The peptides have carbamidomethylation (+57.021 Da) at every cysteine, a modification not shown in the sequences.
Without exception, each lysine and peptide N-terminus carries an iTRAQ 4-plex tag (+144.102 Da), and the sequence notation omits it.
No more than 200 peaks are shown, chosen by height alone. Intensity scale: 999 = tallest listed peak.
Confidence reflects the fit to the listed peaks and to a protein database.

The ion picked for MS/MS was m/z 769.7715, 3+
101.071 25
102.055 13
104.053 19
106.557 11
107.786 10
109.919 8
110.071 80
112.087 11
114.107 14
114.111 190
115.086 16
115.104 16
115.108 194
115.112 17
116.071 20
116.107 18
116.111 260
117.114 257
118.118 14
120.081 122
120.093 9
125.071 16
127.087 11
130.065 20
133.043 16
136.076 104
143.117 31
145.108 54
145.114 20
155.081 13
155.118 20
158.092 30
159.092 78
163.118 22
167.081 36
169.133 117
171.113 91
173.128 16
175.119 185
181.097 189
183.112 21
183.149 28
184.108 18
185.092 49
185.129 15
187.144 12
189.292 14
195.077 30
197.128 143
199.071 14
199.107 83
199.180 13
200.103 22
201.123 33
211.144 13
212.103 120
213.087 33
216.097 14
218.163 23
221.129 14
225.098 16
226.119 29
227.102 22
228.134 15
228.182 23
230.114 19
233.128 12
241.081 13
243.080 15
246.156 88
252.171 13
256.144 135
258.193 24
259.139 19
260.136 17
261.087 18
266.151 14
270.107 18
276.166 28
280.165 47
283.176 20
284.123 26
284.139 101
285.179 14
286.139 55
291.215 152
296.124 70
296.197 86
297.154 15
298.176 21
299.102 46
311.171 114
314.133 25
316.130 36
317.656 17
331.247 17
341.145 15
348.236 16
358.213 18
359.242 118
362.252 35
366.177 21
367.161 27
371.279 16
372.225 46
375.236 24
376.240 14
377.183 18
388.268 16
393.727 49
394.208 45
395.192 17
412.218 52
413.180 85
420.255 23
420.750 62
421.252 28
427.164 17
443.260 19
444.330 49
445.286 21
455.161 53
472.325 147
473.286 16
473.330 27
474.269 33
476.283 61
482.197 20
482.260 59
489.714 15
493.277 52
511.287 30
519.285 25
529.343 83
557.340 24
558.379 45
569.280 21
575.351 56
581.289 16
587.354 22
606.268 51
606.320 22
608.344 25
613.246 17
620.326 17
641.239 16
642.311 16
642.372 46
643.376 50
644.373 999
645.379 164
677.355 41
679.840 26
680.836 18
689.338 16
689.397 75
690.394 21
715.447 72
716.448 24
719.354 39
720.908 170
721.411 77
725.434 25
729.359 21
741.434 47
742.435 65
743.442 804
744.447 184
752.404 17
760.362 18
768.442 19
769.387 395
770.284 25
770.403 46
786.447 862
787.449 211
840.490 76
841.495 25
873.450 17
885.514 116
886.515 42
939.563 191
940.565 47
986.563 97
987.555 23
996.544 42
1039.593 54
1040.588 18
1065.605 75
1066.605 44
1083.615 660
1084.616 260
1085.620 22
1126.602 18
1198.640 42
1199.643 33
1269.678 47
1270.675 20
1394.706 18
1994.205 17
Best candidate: TLLGDVPVVADPTVPNVTVTR
Probability correct: 99%
Formula: C100[13C]3H175N26[15N]O32; Theoretical neutral mass: 2306.2967 Da; Explained intensity: 69%; Backbone bonds with an ion: 20 of 20; Precursor neutral mass: 2306.293 Da; Stretches of unproven order: none
Peak identities:
ion	m/z
R-17 immonium	112.087
tag reporter	114.107
tag reporter	114.111
tag reporter	115.104
tag reporter	115.108
tag reporter	115.112
tag reporter	116.107
tag reporter	116.111
tag reporter	117.114
tag reporter iso1	118.118
int(LG-28)	143.117
whole tag	145.108
y1-17	158.092
int(VP-28)	169.133
int(LG)	171.113
int(TV-28)	173.128
y1	175.119
int(PT-18)	181.097
int(TV-18)	183.112
int(PN-28)	184.108
int(DP-28)	185.092
int(VP)	197.128
int(PT)	199.107
int(TV)	201.123
int(PN)	212.103
int(DP)	213.087
a1	218.163
b1	246.156
y2-17	259.139
y2	276.166
int(PTV-18)	280.165
int(ADP)	284.123
int(LGD)	286.139
int(DPT-18)	296.124
int(VPV)	296.197
int(PTV)	298.176
int(VPN)	311.171
int(DPT)	314.133
a2	331.247
b2	359.242
y3	375.236
y7(2+)	393.727
int(TVPN)	412.218
y8(2+)	443.260
a3	444.330
b3	472.325
b3 iso1	473.330
y4	476.283
int(PVVAD)	482.260
int(PNVTV)	511.287
b4	529.343
y5-18	557.340
y5	575.351
int(PTVPNV)	608.344
b5	644.373
b5 iso1	645.379
y6	689.397
y6 iso1	690.394
a6	715.447
a6 iso1	716.448
b6-18	725.434
b6	743.442
b6 iso1	744.447
y7	786.447
y7 iso1	787.449
b7	840.490
b7 iso1	841.495
y8	885.514
y8 iso1	886.515
b8	939.563
b8 iso1	940.565
y9	986.563
y10-18	1065.605
y10-18 iso1	1066.605
y10	1083.615
y10 iso1	1084.616
y10 iso2	1085.620
y11	1198.640
y11 iso1	1199.643
y12	1269.678
y12 iso1	1270.675

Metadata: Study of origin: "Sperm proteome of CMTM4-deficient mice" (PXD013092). The sample was taken from Mus musculus. Recorded for this sample: material: sperm; itraq mix: Cmtm4 knockout and wild type. Proteolysis: trypsin. Which instrument? Q Exactive.